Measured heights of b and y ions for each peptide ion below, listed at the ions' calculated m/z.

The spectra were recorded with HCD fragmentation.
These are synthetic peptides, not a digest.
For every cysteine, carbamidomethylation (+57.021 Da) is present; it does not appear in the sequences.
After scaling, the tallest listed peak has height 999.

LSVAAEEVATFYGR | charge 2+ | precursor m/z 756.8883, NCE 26
175.119|50(y1) 201.123|162(b2) 232.140|174(y2) 300.192|178(b3) 371.229|231(b4) 395.204|238(y3) 442.266|110(b5) 542.272|296(y4)
571.309|74(b6) 607.296|22(y11(2+)) 643.320|562(y5) 656.830|85(y12(2+)) 700.346|122(y13(2+)) 700.351|122(b7) 714.357|999(y6) 799.420|49(b8)
813.425|674(y7) 870.457|39(b9) 942.468|785(y8) 971.504|36(b10) 1071.510|994(y9) 1142.548|936(y10) 1213.585|788(y11) 1312.653|88(y12)
1399.685|58(y13)

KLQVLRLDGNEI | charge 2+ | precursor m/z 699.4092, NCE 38
132.102|199(y1) 242.186|246(b2) 370.245|195(b3) 469.313|83(b4) 483.808|101(b8(2+)) 569.341|127(b10(2+)) 582.397|77(b5) 633.862|69(b11(2+))
738.498|70(b6) 816.421|266(y7) 929.505|392(y8) 966.609|105(b8) 1023.631|68(b9) 1028.573|493(y9) 1137.674|157(b10) 1156.632|999(y10)
1266.716|54(b11) 1269.716|440(y11)

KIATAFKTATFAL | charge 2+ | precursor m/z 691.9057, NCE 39
132.102|999(y1) 203.139|968(y2) 242.186|656(b2) 313.223|514(b3) 350.207|97(y3) 414.271|183(b4) 431.263|41(b8(2+)) 466.782|57(b9(2+))
485.308|376(b5) 632.377|496(b6) 751.435|174(y7) 760.472|228(b7) 861.519|98(b8) 898.503|68(y8) 932.556|159(b9) 969.540|28(y9)
1033.604|65(b10) 1141.625|58(y11)

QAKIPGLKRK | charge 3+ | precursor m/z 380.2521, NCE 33
147.113|450(y1) 303.214|233(y2) 349.737|999(y6(2+)) 431.309|465(y3) 496.822|142(b9(2+)) 544.393|295(y4) 601.414|788(y5) 698.467|821(y6)

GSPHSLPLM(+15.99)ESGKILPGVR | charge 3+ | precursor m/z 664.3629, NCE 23
175.119|80(y1) 379.172|224(b4) 428.262|152(y4) 463.793|159(y9(2+)) 466.204|133(b5) 541.346|180(y5) 579.289|297(b6) 654.430|176(y6)
706.900|917(y13(2+)) 725.872|74(b14(2+)) 763.442|304(y14(2+)) 806.958|999(y15(2+)) 875.488|534(y16(2+))

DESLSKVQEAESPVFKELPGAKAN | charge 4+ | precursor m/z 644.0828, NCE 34
133.061|559(y1) 204.098|94(y2) 245.077|999(b2) 279.156|248(y6(2+)) 332.109|265(b3) 332.193|174(y3) 335.698|20(y7(2+)) 380.198|21(b7(2+))
403.230|51(y4) 424.243|43(y12(3+)) 445.193|18(b4) 460.251|101(y5) 464.267|57(y9(2+)) 496.268|21(y14(3+)) 508.748|21(b9(2+)) 532.225|24(b5)
537.801|93(y10(2+)) 557.304|962(y6) 587.335|63(y11(2+)) 635.861|240(y12(2+)) 670.388|159(y7) 679.377|150(y13(2+)) 681.369|32(y19(3+)) 710.379|163(y20(3+))
743.899|120(y14(2+)) 748.074|44(y21(3+)) 759.388|72(b7) 777.085|175(y22(3+)) 779.417|71(y15(2+)) 799.431|172(y8) 843.938|73(y16(2+)) 887.447|65(b8)
907.968|42(y17(2+)) 927.526|78(y9) 952.468|50(b17(2+)) 957.502|55(y18(2+)) 1074.594|46(y10)